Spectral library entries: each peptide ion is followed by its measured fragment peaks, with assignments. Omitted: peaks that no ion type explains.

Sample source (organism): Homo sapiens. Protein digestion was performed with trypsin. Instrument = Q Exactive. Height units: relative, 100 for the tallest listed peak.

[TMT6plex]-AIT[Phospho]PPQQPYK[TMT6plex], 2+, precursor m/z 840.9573
136.075=4 Y immonium;
195.112=2 internal PP;
226.118=4 internal PQ;
230.170=100 tag ion;
273.212=14 a1;
301.207=28 b1;
323.171=4 internal PPQ;
354.177=3 internal PQQ;
376.275=24 y1;
386.296=8 a2;
414.291=17 b2;
451.228=7 internal PPQQ;
497.328=54 b3-H3PO4;
539.339=3 y2;
543.811=3 y7(2+);
594.382=3 b4-H3PO4;
636.391=35 y3;
746.439=3 y4-H2O;
747.424=7 y4-NH3;
764.450=5 y4;
875.478=4 y5-NH3;
892.511=2 y5;
947.551=3 b7-H3PO4;
989.559=12 y6;
1086.612=17 y7
Reliability: firm, 99%

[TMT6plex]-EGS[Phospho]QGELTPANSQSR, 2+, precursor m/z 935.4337
112.087=15 R-NH3 immonium;
158.092=19 y1-NH3;
169.096=6 internal PA;
175.119=66 y1;
230.170=100 tag ion;
245.124=6 y2-NH3;
262.150=11 y2;
283.139=11 internal PAN;
331.217=22 a1;
359.212=37 b1;
370.172=7 internal PANS;
416.233=18 b2;
477.241=8 y4;
485.255=31 b3-H3PO4;
574.256=7 y5-NH3;
591.284=6 y5;
613.311=13 b4-H3PO4;
670.334=8 b5-H3PO4;
741.362=6 y7-H2O;
742.342=12 y7-NH3;
759.372=42 y7;
799.376=32 b6-H3PO4;
860.418=9 y8;
886.440=52 prec-H3PO4(2+);
912.457=14 b7-H3PO4;
973.500=15 y9;
1013.506=20 b8-H3PO4;
1102.544=7 y10;
1159.566=12 y11;
1356.647=6 y13-H3PO4;
1413.664=14 y14-H3PO4
Reliability: firm, 99%

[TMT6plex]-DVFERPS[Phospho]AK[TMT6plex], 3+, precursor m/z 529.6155
112.087=14 R-NH3 immonium;
120.080=34 F immonium;
230.170=100 tag ion;
277.118=6 internal FE;
345.196=60 b1;
376.275=40 y1;
385.246=6 y5-H3PO4(2+);
416.269=22 a2;
438.741=15 b5(2+);
444.264=55 b2;
447.311=20 y2;
496.955=21 prec-H3PO4(3+);
516.333=22 y3-H3PO4;
521.777=9 b7-H3PO4(2+);
532.283=5 internal VFER;
563.338=14 a3;
572.836=20 y8-H3PO4(2+);
591.332=45 b3;
613.386=29 y4-H3PO4;
692.380=11 a4;
720.374=27 b4;
859.448=12 b5-NH3
Reliability: firm, 99%